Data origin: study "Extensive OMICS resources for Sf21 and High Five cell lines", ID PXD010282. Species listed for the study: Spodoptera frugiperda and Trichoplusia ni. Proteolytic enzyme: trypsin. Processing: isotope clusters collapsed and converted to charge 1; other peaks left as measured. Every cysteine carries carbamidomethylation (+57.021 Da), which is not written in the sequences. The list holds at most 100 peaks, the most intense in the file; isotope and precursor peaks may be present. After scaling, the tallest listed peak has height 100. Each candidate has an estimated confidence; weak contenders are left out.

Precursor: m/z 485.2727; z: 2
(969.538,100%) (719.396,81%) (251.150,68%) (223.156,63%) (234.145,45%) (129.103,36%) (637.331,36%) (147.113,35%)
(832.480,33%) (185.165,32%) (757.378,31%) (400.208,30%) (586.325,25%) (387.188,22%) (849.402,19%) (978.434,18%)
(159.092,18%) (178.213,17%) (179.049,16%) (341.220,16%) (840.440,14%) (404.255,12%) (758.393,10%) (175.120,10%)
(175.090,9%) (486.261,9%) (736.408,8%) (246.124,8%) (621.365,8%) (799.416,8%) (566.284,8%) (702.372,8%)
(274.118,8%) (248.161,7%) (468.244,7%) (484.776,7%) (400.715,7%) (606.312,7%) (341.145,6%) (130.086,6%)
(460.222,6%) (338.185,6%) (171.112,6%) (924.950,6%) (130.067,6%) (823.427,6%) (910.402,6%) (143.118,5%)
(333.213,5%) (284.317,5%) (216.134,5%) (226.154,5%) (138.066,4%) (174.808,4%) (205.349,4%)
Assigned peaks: 129.103 = y1-18; 130.086 = y1-17; 143.118 = AV-28 internal; 147.113 = y1; 171.112 = AV internal; 216.134 = y2-18; 223.156 = a2; 234.145 = y2; 251.150 = b2; 333.213 = y3; 338.185 = b3; 387.188 = SVEA internal; 404.255 = y4; 637.331 = b6; 702.372 = y7-17; 719.396 = y7; 736.408 = b7; 823.427 = b8; 832.480 = y8; 969.538 = p
Candidate peptides: {"HLSVEAVSK": "99%"}
Modified residues: none; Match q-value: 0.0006; Protein: Protein RRNAD1 isoform X1 (LOC113501765, A0A7E5WDN8); Protein positions: 199-207; Protein's organism: Trichoplusia ni